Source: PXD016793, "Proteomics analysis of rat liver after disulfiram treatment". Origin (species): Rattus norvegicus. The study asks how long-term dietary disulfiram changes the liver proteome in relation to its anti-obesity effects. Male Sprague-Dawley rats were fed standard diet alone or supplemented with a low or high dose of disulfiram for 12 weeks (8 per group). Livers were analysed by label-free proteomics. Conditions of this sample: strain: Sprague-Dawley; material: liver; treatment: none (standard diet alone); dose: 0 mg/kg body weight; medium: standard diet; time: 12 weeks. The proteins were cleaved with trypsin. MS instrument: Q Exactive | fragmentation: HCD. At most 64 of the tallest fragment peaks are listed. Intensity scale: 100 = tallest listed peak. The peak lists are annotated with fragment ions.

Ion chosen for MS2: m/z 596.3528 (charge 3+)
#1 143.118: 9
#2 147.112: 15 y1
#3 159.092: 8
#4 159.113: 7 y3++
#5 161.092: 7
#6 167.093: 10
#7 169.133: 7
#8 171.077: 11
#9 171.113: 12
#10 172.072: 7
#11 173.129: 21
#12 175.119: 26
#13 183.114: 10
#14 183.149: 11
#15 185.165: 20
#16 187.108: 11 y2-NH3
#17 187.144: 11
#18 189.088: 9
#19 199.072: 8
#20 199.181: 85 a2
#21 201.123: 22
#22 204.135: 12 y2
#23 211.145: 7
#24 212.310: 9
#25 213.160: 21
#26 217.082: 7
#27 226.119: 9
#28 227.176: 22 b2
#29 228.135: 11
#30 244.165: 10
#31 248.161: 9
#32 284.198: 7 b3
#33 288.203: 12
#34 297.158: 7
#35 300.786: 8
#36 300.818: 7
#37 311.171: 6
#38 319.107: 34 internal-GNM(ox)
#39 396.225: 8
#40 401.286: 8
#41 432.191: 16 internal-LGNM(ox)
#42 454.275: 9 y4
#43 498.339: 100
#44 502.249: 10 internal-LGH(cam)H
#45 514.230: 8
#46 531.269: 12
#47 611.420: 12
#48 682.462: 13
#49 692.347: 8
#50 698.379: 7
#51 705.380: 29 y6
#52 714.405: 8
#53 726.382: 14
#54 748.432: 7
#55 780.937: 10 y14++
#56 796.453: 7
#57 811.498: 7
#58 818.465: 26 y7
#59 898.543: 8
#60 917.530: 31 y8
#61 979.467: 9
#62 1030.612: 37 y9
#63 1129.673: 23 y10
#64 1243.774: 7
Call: LLGNM(ox)IVIVLGH(cam)HLGK (likely); else LLGNM(ox)IVIVLGHH(cam)LGK (unlikely)
The peaks do not settle the modification site.